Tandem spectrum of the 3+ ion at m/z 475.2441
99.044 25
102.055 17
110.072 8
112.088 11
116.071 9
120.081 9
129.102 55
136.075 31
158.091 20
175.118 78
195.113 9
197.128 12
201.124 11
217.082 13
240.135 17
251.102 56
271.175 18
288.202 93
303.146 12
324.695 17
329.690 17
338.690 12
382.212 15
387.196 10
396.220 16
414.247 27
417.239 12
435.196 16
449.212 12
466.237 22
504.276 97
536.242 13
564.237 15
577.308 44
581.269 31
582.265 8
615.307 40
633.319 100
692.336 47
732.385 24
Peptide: DYREKVESELR
P(correct): 99%
Modified residues: none
Molecular formula: C60H98N18O22
Matched intensity: 72%
Species: Mus musculus
Stretches of unproven order: D1-R3
Peak identities: 102.055 = immonium E, 112.088 = immonium R-NH3, 136.075 = immonium Y, 158.091 = y1-NH3, 175.118 = y1, 217.082 = ES internal, 251.102 = a2, 271.175 = y2-NH3, 288.202 = y2, 387.196 = b6-H2O++, 414.247 = REK internal, 417.239 = y3, 435.196 = b3, 449.212 = YRE internal, 504.276 = y4, 536.242 = a4, 564.237 = b4, 577.308 = YREK internal, 615.307 = y5-H2O, 633.319 = y5, 692.336 = b5, 732.385 = y6

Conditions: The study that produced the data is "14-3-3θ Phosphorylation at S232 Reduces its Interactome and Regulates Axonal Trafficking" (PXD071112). Organism of origin: Mus musculus. The sample: material: cerebral cortex; genotype: 14-3-3θ S232D knock-in; sex: female; time: 3 months of age; extract: anti-14-3-3θ immunoprecipitation. Enzymatic digestion was performed using trypsin. The peptide ions were fragmented by HCD; the mass spectrometer was LTQ Orbitrap Velos.